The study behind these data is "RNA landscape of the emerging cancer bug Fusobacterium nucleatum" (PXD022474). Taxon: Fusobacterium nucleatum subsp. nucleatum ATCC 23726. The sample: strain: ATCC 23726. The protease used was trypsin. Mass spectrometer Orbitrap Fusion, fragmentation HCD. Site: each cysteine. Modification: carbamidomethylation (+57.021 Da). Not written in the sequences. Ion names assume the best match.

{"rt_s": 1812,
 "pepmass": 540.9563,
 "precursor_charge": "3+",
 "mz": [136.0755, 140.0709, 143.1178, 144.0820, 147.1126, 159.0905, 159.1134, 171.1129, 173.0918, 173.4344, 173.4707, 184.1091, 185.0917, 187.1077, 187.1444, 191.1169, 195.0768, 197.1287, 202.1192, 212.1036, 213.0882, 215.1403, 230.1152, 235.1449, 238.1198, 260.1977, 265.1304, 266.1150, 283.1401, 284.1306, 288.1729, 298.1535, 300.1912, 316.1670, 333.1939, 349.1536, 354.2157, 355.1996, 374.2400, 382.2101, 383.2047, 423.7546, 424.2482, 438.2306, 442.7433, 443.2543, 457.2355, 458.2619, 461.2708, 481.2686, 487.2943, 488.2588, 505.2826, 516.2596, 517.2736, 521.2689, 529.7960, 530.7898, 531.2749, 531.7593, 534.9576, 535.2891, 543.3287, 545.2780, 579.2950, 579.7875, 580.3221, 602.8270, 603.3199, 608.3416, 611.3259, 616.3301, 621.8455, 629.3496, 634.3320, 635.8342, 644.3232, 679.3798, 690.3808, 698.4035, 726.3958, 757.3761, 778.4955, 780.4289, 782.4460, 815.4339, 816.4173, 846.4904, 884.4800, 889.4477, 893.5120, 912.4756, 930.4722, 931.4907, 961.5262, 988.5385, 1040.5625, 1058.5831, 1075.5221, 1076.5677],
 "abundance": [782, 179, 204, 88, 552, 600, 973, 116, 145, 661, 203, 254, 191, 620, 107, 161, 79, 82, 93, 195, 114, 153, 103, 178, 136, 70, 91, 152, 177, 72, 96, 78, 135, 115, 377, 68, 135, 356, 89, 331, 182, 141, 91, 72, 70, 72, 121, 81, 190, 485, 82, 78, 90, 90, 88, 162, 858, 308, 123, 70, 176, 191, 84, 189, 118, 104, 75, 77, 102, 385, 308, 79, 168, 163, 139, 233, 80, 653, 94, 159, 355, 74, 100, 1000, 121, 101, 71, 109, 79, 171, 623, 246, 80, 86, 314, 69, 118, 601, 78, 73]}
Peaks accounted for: y1 +K 147.1126 | y2 +W 333.1939 | y4 +PL 543.3287 | y6 +RF 846.4904 | y6 2+ 423.7546 | y7 +N[+0.9840] 961.5262 | y7 2+ 481.2686 | y8 +P 1058.5831 | y8 2+ 529.7960 | y9 2+ +Y 611.3259 | b2 +QT 230.1152 | y2-NH3 316.1670 | b2-H2O 212.1036 | b2-NH3 213.0882 | b3-H2O 283.1401 | b4-H2O 382.2101 | b5-H2O 545.2780 | b8-H2O 2+ 457.2355 | b10-H2O 2+ 579.2950 | b10-NH3 2+ 579.7875 | b11-H2O 2+ 635.8342 | a2 202.1192 | prec-H2O 3+ 534.9576 | prec-NH3 3+ 535.2891 | internal PN[+0.9840]RF 516.2596 | internal PN[+0.9840]RFPL 726.3958 | imm Y 136.0755 | imm W 159.0905
Possible sequences:
1. QTAVYPN[+0.9840]RFPLWK (firm, 98%)
Mass error: +0.7 ppm
Share of listed intensity explained: 38%
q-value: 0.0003
From protein: glycerophosphodiester phosphodiesterase (glpQ, D5REY0)
Residues: 122-134
Organism: Fusobacterium nucleatum
Neutral mass: 1619.847 Da
Order taken from the database: Q1-T2, A3-V4, R8-F9, P10-L11